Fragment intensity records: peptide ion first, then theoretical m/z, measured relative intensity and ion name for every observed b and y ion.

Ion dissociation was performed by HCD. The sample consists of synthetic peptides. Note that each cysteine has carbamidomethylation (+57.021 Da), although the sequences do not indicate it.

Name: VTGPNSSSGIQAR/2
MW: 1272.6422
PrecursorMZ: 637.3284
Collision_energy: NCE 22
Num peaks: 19
175.119 2 y1
201.123 7 b2
246.156 3 y2
374.215 7 y3
469.241 3 b5
487.299 1 y4
508.760 28 y10^2
537.270 100 y11^2
544.320 5 y5
556.273 2 b6
587.794 28 y12^2
631.352 10 y6
643.305 2 b7
718.384 10 y7
805.416 6 y8
900.442 2 b10
919.459 1 y9
1016.512 2 y10
1073.533 8 y11

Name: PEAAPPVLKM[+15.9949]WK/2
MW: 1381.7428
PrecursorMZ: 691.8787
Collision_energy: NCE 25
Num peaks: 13
227.103 23 b2
298.140 46 b3
369.177 77 b4
466.230 8 b5
480.228 4 y3
507.794 35 y8^2
578.831 12 y10^2
643.352 8 y11^2
721.407 4 y5
917.528 12 y7
1014.581 100 y8
1085.618 8 y9
1156.655 12 y10

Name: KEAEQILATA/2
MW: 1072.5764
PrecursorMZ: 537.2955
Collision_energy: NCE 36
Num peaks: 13
191.103 87 y2
258.145 6 b2
262.140 6 y3
293.645 10 b5^2
329.182 6 b3
350.187 6 b6^2
406.729 2 b7^2
458.225 8 b4
492.772 1 b9^2
586.283 59 b5
699.367 100 b6
812.451 29 b7
883.488 17 b8

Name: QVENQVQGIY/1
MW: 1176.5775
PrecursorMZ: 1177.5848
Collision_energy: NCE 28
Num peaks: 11
182.081 7 y1
228.134 22 b2
357.177 17 b3
471.220 74 b4
480.245 22 y4
579.314 6 y5
599.278 93 b5
698.347 100 b6
826.405 33 b7
883.427 39 b8
996.511 50 b9

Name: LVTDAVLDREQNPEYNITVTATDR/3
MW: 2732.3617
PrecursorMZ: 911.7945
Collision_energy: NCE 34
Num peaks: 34
175.119 57 y1
213.160 41 b2
290.146 4 y2
314.207 6 b3
391.194 9 y3
429.234 6 b4
462.231 13 y4
500.271 18 b5
563.278 36 y5
599.340 3 b6
662.347 31 y6
690.344 5 y12^2
747.365 2 y13^2
763.394 100 y7
872.431 4 b15^2
876.479 29 y8
953.966 14 y16^2
990.521 48 y9
1011.480 12 y17^2
1036.518 2 b18^2
1068.022 26 y18^2
1112.595 6 b10
1117.556 17 y19^2
1153.075 21 y20^2
1153.585 74 y10
1210.588 10 y21^2
1240.653 12 b11
1261.112 33 y22^2
1282.627 9 y11
1310.646 5 y23^2
1354.696 35 b12
1379.680 25 y12
1493.723 4 y13
1580.792 5 b14

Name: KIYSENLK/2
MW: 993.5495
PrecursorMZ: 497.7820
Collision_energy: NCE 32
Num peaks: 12
147.113 11 y1
242.186 8 b2
260.197 7 y2
374.240 10 y3
405.250 3 b3
503.282 6 y4
590.314 22 y5
621.324 2 b5
735.367 9 b6
753.378 100 y6
848.451 5 b7
866.462 44 y7

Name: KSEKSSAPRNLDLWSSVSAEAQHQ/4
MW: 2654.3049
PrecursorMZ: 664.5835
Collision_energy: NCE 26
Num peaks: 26
147.076 71 y1
240.129 3 b7^3
284.135 29 y2
342.159 6 y6^2
385.675 15 y7^2
412.194 9 y3
435.209 3 y8^2
478.725 6 y9^2
483.231 26 y4
538.286 21 b14^3
567.297 6 b15^3
612.274 41 y5
646.654 6 y17^3
657.344 21 b12^2
658.341 24 b18^3
683.311 38 y6
713.886 88 b13^2
770.343 100 y7
806.926 41 b14^2
837.086 15 b23^3
850.442 26 b15^2
869.411 12 y8
893.958 44 b16^2
943.492 26 b17^2
956.443 9 y9
1043.475 9 y10

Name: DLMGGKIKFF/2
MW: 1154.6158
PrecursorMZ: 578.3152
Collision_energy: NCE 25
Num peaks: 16
166.086 67 y1
229.118 69 b2
313.155 47 y2
360.159 14 b3
398.739 9 y7^2
417.180 3 b4
441.250 13 y3
464.260 100 y8^2
495.776 54 b9^2
520.802 22 y9^2
602.297 7 b6
715.381 19 b7
739.450 13 y6
796.472 68 y7
843.476 34 b8
927.512 55 y8

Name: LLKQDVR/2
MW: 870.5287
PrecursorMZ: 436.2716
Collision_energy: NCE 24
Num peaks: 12
175.119 6 y1
227.175 21 b2
274.187 26 y2
323.188 100 y5^2
355.270 1 b3
379.730 52 y6^2
389.214 9 y3
483.329 4 b4
517.273 57 y4
598.356 14 b5
645.368 97 y5
758.452 13 y6

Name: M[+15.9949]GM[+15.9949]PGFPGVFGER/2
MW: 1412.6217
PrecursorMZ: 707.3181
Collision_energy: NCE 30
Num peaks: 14
175.119 3 y1
205.064 18 b2
352.100 41 b3
361.183 3 y3
506.174 2 b5
508.251 6 y4
531.772 5 y10^2
605.290 3 y11^2
653.242 6 b6
664.341 3 y6
761.394 54 y7
908.462 6 y8
965.484 5 y9
1062.537 100 y10

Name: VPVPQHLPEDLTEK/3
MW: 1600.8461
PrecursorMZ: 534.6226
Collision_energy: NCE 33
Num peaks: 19
147.113 51 y1
197.128 70 b2
296.197 6 b3
329.687 6 b6^2
377.203 9 y3
416.208 28 y7^2
490.287 15 y4
521.308 4 b5
541.280 20 y9^2
556.790 4 b10^2
605.314 12 y5
653.836 100 y11^2
658.367 23 b6
703.370 21 y12^2
734.357 9 y6
751.896 10 y13^2
831.409 76 y7
944.494 12 y8
1081.552 13 y9

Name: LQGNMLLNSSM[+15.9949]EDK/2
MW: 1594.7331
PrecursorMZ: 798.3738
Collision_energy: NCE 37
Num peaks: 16
147.113 28 y1
242.150 100 b2
262.140 51 y2
299.171 31 b3
391.182 27 y3
413.214 11 b4
538.218 23 y4
544.255 14 b5
625.250 25 y5
649.292 10 y11^2
712.282 45 y6
826.325 48 y7
939.409 52 y8
1052.493 18 y9
1183.533 11 y10
1354.598 23 y12